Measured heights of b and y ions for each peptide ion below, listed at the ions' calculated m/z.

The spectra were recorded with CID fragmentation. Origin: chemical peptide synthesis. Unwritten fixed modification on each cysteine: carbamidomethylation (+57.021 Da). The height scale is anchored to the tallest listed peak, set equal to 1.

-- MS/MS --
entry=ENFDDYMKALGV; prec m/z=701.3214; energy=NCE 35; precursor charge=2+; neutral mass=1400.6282
|mz|I(rel)|assignment|
|---:|---:|---:|
|244.093|0.08|b2|
|288.192|0.16|y3|
|309.686|0.02|y6^2|
|359.229|0.14|y4|
|391.161|0.06|b3|
|448.731|0.09|y8^2|
|487.324|0.70|y5|
|506.188|0.06|b4|
|522.211|0.03|b8^2|
|557.729|0.44|b9^2|
|579.779|0.11|y10^2|
|614.271|0.92|b10^2|
|618.364|0.70|y6|
|621.215|0.25|b5|
|636.800|0.09|y11^2|
|642.782|0.81|b11^2|
|781.428|0.38|y7|
|784.278|0.17|b6|
|896.455|0.20|y8|
|915.319|0.33|b7|
|1011.482|0.31|y9|
|1043.414|0.17|b8|
|1114.451|0.62|b9|
|1158.550|0.30|y10|
|1227.535|1.00|b10|
|1284.557|0.09|b11|

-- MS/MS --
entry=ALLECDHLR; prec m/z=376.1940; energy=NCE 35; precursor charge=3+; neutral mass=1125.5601
|mz|I(rel)|assignment|
|---:|---:|---:|
|185.128|0.38|b2|
|298.213|0.05|b3|
|350.663|0.05|y5^2|
|415.185|0.31|y6^2|
|471.727|1.00|y7^2|
|528.269|0.08|y8^2|
|700.320|0.02|y5|

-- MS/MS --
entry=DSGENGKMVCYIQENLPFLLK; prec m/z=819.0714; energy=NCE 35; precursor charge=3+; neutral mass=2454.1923
|mz|I(rel)|assignment|
|---:|---:|---:|
|260.197|0.06|y2|
|373.281|0.04|y3|
|389.130|0.03|b4|
|410.169|0.01|b8^2|
|459.703|0.02|b9^2|
|487.289|0.02|y8^2|
|503.173|0.02|b5|
|520.349|0.04|y4|
|539.718|0.02|b10^2|
|551.319|0.12|y9^2|
|607.861|0.09|y10^2|
|617.402|0.73|y5|
|621.250|0.19|b11^2|
|677.792|0.30|b12^2|
|688.290|0.21|b7|
|689.392|0.12|y11^2|
|730.486|0.17|y6|
|741.821|0.18|b13^2|
|769.408|0.10|y12^2|
|806.343|0.28|b14^2|
|844.529|0.30|y7|
|863.364|0.15|b15^2|
|884.462|0.02|y14^2|
|918.399|0.15|b9|
|919.906|1.00|b16^2|
|948.510|0.03|y15^2|
|968.432|0.04|b17^2|
|973.572|0.34|y8|
|977.020|0.02|y16^2|
|1034.042|0.08|y17^2|
|1041.967|0.09|b18^2|
|1078.429|0.11|b10|
|1098.563|0.48|y18^2|
|1101.630|0.40|y9|
|1127.074|0.02|y19^2|
|1155.051|0.86|b20^2|
|1214.714|0.05|y10|
|1241.493|0.11|b11|
|1354.577|0.14|b12|
|1377.778|0.05|y11|
|1482.635|0.01|b13|

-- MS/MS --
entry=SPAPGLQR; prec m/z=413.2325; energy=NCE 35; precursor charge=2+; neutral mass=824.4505
|mz|I(rel)|assignment|
|---:|---:|---:|
|175.119|0.02|y1|
|185.092|0.24|b2|
|256.129|0.50|b3|
|285.672|0.22|y5^2|
|303.178|0.02|y2|
|321.190|0.48|y6^2|
|353.182|0.01|b4|
|369.716|0.19|y7^2|
|473.283|0.08|y4|
|570.336|1.00|y5|
|641.373|0.25|y6|
|651.346|0.01|b7|

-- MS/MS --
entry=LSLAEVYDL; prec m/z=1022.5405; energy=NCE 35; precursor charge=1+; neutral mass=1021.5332
|mz|I(rel)|assignment|
|---:|---:|---:|
|385.245|0.01|b4|
|410.192|0.01|y3|
|509.261|0.02|y4|
|514.287|0.08|b5|
|613.356|0.39|b6|
|638.303|0.08|y5|
|709.340|0.04|y6|
|776.419|0.50|b7|
|822.424|0.09|y7|
|891.446|1.00|b8|
|909.456|0.21|y8|

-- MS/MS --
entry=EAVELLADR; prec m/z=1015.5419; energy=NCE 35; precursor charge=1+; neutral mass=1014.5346
|mz|I(rel)|assignment|
|---:|---:|---:|
|300.155|0.02|b3|
|361.183|0.03|y3|
|429.198|0.03|b4|
|474.267|0.08|y4|
|542.282|0.11|b5|
|587.351|1.00|y5|
|655.366|0.12|b6|
|716.394|0.07|y6|
|726.403|0.10|b7|
|815.462|0.08|y7|
|841.430|0.07|b8|
|886.499|0.86|y8|

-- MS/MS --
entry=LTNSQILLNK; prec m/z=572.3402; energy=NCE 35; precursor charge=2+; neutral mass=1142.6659
|mz|I(rel)|assignment|
|---:|---:|---:|
|215.139|0.27|b2|
|261.156|0.46|y2|
|329.182|0.05|b3|
|374.240|0.62|y3|
|408.253|0.04|y7^2|
|416.214|0.08|b4|
|465.274|0.20|y8^2|
|487.324|0.74|y4|
|515.798|0.26|y9^2|
|544.273|0.28|b5|
|600.408|0.42|y5|
|657.357|0.35|b6|
|728.466|0.22|y6|
|770.441|0.26|b7|
|815.499|0.29|y7|
|883.525|0.49|b8|
|929.541|1.00|y8|
|997.568|0.14|b9|
|1030.589|0.09|y9|

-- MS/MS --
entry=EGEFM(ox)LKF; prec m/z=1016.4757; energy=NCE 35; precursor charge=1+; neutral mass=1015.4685
|mz|I(rel)|assignment|
|---:|---:|---:|
|294.181|0.05|y2|
|316.114|0.02|b3|
|407.265|0.14|y3|
|463.182|0.16|b4|
|554.301|0.20|y4|
|610.218|0.25|b5|
|701.369|0.57|y5|
|723.302|0.80|b6|
|830.412|0.18|y6|
|851.397|1.00|b7|
|887.433|0.43|y7|

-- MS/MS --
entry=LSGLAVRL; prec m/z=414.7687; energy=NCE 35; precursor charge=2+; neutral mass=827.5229
|mz|I(rel)|assignment|
|---:|---:|---:|
|132.102|0.03|y1|
|201.123|0.34|b2|
|258.145|0.10|b3|
|288.203|0.13|y2|
|314.711|0.03|y6^2|
|349.221|0.23|b7^2|
|358.227|0.06|y7^2|
|371.229|0.29|b4|
|387.271|0.36|y3|
|442.266|0.16|b5|
|458.309|0.82|y4|
|541.334|0.07|b6|
|571.393|0.07|y5|
|628.414|1.00|y6|
|697.436|0.11|b7|
|715.446|0.23|y7|

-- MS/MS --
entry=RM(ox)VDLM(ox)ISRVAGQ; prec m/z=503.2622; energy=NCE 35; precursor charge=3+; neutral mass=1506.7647
|mz|I(rel)|assignment|
|---:|---:|---:|
|147.076|0.02|y1|
|204.098|0.08|y2|
|275.135|0.03|y3|
|365.714|0.04|y7^2|
|374.203|0.02|y4|
|389.683|0.15|b6^2|
|439.232|0.04|y8^2|
|446.225|0.08|b7^2|
|489.741|0.05|b8^2|
|495.774|0.01|y9^2|
|518.239|0.02|b4|
|530.305|0.03|y5|
|567.792|0.07|b9^2|
|617.337|0.29|y6|
|631.323|0.05|b5|
|652.844|1.00|b11^2|
|681.355|0.35|b12^2|
|730.421|0.08|y7|
|778.359|0.05|b6|

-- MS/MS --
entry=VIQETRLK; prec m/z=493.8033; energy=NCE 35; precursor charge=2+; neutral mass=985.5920
|mz|I(rel)|assignment|
|---:|---:|---:|
|147.113|0.07|y1|
|213.160|0.26|b2|
|259.176|0.01|y4^2|
|260.197|0.05|y2|
|323.698|0.02|y5^2|
|341.218|0.12|b3|
|364.208|0.03|b6^2|
|387.727|0.81|y6^2|
|416.298|0.07|y3|
|420.751|0.04|b7^2|
|444.269|0.74|y7^2|
|470.261|0.09|b4|
|517.346|0.27|y4|
|571.309|0.02|b5|
|646.388|0.54|y5|
|727.410|0.12|b6|
|774.447|1.00|y6|
|840.494|0.16|b7|
|887.531|0.02|y7|

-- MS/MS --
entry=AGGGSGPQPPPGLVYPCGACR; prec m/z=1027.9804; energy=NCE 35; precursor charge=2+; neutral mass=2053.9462
|mz|I(rel)|assignment|
|---:|---:|---:|
|387.162|0.01|b6|
|463.208|0.02|y4|
|484.215|0.02|b7|
|576.768|0.09|y10^2|
|612.274|0.17|b8|
|623.239|0.03|y5|
|625.294|0.05|y11^2|
|673.821|0.02|y12^2|
|709.326|0.04|b9|
|720.292|0.63|y6|
|722.347|0.30|y13^2|
|806.379|0.03|b10|
|834.903|0.08|y15^2|
|863.414|0.13|y16^2|
|883.355|0.40|y7|
|903.432|0.02|b11|
|906.930|0.04|y17^2|
|935.440|0.07|y18^2|
|960.453|0.03|b12|
|963.951|0.12|y19^2|
|982.423|0.13|y8|
|992.462|0.06|y20^2|
|1073.537|0.06|b13|
|1095.507|0.04|y9|
|1152.529|0.02|y10|
|1172.606|0.24|b14|
|1249.582|0.07|y11|
|1335.669|0.34|b15|
|1346.634|0.14|y12|
|1443.687|1.00|y13|
|1592.753|0.02|b17|

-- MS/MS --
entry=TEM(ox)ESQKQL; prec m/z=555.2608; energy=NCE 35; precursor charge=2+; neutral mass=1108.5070
|mz|I(rel)|assignment|
|---:|---:|---:|
|231.098|0.13|b2|
|258.661|0.01|y4^2|
|260.160|0.10|y2|
|378.133|0.03|b3|
|388.255|0.24|y3|
|425.684|0.04|b7^2|
|440.216|0.19|y7^2|
|489.713|1.00|b8^2|
|504.737|0.03|y8^2|
|507.176|0.12|b4|
|516.314|0.07|y4|
|594.208|0.05|b5|
|603.346|0.14|y5|
|722.266|0.19|b6|
|732.389|0.08|y6|
|850.361|0.30|b7|
|879.424|0.23|y7|
|978.420|0.06|b8|